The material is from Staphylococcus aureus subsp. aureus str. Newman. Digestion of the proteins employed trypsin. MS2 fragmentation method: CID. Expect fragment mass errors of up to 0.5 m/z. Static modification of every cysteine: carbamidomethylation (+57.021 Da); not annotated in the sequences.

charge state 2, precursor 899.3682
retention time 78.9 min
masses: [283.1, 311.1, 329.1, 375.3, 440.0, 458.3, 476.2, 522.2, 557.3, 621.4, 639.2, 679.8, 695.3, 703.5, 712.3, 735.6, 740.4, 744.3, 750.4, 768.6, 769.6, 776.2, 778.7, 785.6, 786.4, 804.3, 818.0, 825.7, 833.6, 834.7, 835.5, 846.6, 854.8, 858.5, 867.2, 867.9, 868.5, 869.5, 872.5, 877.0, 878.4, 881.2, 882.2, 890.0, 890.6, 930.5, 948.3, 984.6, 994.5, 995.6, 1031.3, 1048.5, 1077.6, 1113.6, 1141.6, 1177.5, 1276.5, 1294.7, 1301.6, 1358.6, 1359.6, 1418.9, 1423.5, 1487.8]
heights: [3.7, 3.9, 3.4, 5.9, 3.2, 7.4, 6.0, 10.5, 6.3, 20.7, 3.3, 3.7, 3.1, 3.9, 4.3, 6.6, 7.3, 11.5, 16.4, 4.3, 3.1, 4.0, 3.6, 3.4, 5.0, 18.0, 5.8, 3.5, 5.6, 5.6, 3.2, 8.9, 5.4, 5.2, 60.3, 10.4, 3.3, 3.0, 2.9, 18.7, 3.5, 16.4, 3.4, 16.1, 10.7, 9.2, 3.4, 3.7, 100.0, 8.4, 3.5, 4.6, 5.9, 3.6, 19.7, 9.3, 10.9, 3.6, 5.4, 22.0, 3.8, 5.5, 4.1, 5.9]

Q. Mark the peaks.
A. 375.3 y3 +AER, 522.2 y4 +M[+15.9949], 621.4 y5 +V, 750.4 y6 +E, 994.5 y8 +PF, 1141.6 y9 +M[+15.9949], 1301.6 y10 +C, 1358.6 y11 +G, 679.8 y11++, 744.3 y12++ +E, 818.0 y13++ +F, 311.1 b2 +YF, 804.3 b6, 1048.5 b8 +PF, 1177.5 b9 +E, 1276.5 b10 +V, 1423.5 b11 +M[+15.9949], 639.2 b5-H2O, 786.4 b6-H2O, 283.1 a2, 890.6 prec-H2O++, 995.6 y8 iso1, 1359.6 y11 iso1

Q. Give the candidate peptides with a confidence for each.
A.
1) YFEGCM[+15.9949]PFEVM[+15.9949]AER [confident]

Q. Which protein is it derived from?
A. Methylenetetrahydrofolate--tRNA-(uracil-5-)-methyltransferase TrmFO (trmFO, A6QGF1), residues 221 to 234.

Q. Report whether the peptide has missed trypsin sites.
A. Zero missed sites.

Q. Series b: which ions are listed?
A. b2, b6, b8, b9, b10 and b11.